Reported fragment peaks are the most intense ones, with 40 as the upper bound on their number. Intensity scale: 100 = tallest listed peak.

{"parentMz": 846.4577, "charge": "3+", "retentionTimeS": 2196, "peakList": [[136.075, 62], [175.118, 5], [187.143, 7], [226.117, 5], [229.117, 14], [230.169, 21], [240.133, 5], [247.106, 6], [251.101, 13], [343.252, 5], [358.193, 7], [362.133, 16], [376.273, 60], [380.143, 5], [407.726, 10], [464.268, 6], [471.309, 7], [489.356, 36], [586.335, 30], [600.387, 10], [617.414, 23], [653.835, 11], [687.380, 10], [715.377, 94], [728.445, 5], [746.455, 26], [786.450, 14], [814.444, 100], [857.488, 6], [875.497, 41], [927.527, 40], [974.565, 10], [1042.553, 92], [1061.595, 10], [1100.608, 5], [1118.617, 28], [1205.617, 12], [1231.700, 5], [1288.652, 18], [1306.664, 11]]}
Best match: (tmt)-LGADEVIDYTLGSVEEQLK(tmt)
Match probability: 99%
Chemical formula: C107[13C]8H187N23[15N]2O38
Monoisotopic mass: 2536.3678 Da
Bond coverage: 17 of 18
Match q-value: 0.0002
Observed mass: 2536.351 Da
Order taken from the database: G2-A3
Labelled peaks:
814.444: b(6)
715.377: b(5)
1042.553: b(8)
136.075: imm. Y
376.273: y(1)
875.497: y(5)
927.527: b(7)
489.356: y(2)
586.335: b(4)
1118.617: y(8)
746.455: y(4)
617.414: y(3)
230.169: tag ion
1288.652: b(10)-H2O
362.133: int DYT-H2O
229.117: int EV
786.450: a(6)
1205.617: b(9)
1306.664: b(10)
687.380: a(5)
974.565: y(6)
600.387: y(3)-NH3
1061.595: y(7)
471.309: b(3)
857.488: y(5)-H2O
380.143: int DYT
1231.700: y(9)
343.252: b(1)
728.445: y(4)-H2O
1100.608: y(8)-H2O

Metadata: Digested with trypsin. MS2 fragmentation method: HCD.